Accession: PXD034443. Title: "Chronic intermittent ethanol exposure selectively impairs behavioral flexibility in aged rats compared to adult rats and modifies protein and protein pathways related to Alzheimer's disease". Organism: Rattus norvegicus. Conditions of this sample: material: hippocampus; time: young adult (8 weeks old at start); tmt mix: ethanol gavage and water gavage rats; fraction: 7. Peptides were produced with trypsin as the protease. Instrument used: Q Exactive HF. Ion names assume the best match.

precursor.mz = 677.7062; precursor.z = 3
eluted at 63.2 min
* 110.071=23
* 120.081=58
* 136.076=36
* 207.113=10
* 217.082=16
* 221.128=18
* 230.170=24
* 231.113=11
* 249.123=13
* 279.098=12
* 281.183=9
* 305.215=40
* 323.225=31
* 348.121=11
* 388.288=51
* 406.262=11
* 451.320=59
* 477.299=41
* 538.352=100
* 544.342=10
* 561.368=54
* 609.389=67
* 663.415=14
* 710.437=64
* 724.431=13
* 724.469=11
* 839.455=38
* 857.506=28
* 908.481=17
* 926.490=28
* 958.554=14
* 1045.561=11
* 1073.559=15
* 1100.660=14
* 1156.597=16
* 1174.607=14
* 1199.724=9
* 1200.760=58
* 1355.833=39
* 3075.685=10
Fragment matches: 451.320: y(1) +K[TMTpro], 538.352: y(2) +S, 609.389: y(3) +A, 710.437: y(4) +T, 857.506: y(5) +F, 958.554: y(6) +T, 561.368: b(2) +K[TMTpro]Q, 724.431: b(3) +Y, 839.455: b(4) +D, 926.490: b(5) +S, 1073.559: b(6) +F, 1174.607: b(7) +T, 544.342: b(2)-17, 908.481: b(5)-18, 1156.597: b(7)-18, 1045.561: a(6), 221.128: int. FT-28, 231.113: int. FT-18, 249.123: int. FT, 279.098: int. YD, 120.081: Imm-F, 136.076: Imm-Y, 305.215: cleaved tag
Putative peptide: K[TMTpro]QYDSFTFTASK[TMTpro] (confidence 0.95)
Elemental formula: C81[13C]14H145N17[15N]4O27; Calculated monoisotopic mass: 2030.0970 Da; Mass error: -0.1 ppm; Explained intensity: 66%; Bond coverage: 10 of 11; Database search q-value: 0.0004; Measured neutral mass: 2030.097 Da; Residues whose order the peaks leave open: K1-Q2